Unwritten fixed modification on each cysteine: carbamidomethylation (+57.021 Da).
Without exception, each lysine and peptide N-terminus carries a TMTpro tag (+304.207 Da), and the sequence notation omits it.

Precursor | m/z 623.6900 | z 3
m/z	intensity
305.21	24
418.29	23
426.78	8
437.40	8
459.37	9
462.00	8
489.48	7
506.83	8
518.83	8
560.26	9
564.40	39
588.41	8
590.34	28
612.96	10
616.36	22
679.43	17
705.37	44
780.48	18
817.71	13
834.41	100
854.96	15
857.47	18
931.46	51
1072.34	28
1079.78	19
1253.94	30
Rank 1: LGDDEVRTDLK
ID confidence: secure
Modified residues: only the fixed ones | Mass error: -1.0 ppm | Bond coverage: 7 of 10 | Taxon: Homo sapiens | Observed mass: 1868.048 Da
What each peak is: 564.40: y2 +LK; 679.43: y3 +D; 780.48: y4 +T; 418.29: b1 +L; 590.34: b3 +GD; 705.37: b4 +D; 834.41: b5 +E; 305.21: intact tag

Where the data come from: Sample origin: Homo sapiens. The sample: run type: fraction series; extract: whole proteome (no phospho-enrichment); tmt channels: vehicle (DMSO) or ALK inhibitor (AL1), monoculture or coculture with fibroblasts, 4 replicates each; fraction: 10. Enzymatic digestion was performed using trypsin. Acquired on Q Exactive.